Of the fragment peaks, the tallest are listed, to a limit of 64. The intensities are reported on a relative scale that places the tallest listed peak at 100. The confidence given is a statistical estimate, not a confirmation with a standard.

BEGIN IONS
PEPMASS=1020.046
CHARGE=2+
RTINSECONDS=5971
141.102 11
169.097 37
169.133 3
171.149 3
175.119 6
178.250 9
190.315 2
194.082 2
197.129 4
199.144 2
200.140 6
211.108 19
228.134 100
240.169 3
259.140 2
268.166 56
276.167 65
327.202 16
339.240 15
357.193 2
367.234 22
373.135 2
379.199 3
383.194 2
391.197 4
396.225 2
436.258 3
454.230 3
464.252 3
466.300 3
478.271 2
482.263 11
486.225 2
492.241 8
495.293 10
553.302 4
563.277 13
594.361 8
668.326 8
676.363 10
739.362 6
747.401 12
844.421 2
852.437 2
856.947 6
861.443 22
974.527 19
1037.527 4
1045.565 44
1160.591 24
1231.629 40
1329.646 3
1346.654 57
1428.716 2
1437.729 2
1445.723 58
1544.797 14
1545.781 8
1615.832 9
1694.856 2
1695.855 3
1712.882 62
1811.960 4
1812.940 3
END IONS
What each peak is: 175.119 [y1 +R] | 276.167 [y2 +T] | 391.197 [y3 +D] | 492.241 [y4 +T] | 563.277 [y5 +A] | 676.363 [y6 +L] | 747.401 [y7 +A] | 861.443 [y8 +N] | 974.527 [y9 +L] | 1045.565 [y10 +A] | 1160.591 [y11 +D] | 1231.629 [y12 +A] | 1346.654 [y13 +D] | 1445.723 [y14 +V] | 1544.797 [y15 +V] | 1615.832 [y16 +A] | 1712.882 [y17 +P] | 856.947 [y17²⁺] | 1811.960 [y18 +V] | 228.134 [b2 +VQ] | 327.202 [b3 +V] | 495.293 [b5 +PA] | 594.361 [b6 +V] | 259.140 [y2-NH3] | 844.421 [y8-NH3] | 1695.855 [y17-NH3] | 211.108 [b2-NH3] | 478.271 [b5-NH3] | 200.140 [a2] | 141.102 [int. PA-CO] | 169.097 [int. PA] | 169.133 [int. VP-CO] | 171.149 [int. VV-CO] | 197.129 [int. VP] | 199.144 [int. VV] | 268.166 [int. VPA] | 367.234 [int. VPAV] | 373.135 [int. DADA] | 396.225 [int. QVPA] | 482.263 [int. PAVVD] | 553.302 [int. PAVVDA]
Best match: VQVPAVVDADALNALATDTR
Reliability: near certain, 99%
Other possibilities: none
Elemental formula: C87H147N25O31 | Share of listed intensity explained: 89% | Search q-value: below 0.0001 | Observed mass: 2038.077 Da | Order taken from the database: V1-Q2

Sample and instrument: Sample organism: Moorella thermoacetica ATCC 39073. Proteins extracted with 1% SDS and 8 M urea, sonicated, trypsin digested, C18 spin column cleanup; EASY-nano-LC 1200 coupled to Orbitrap Fusion Lumos, DDA, label-free. Sample conditions: strain: ATCC 39073. Cleavage enzyme: trypsin. Data were collected with HCD fragmentation on Orbitrap Fusion Lumos.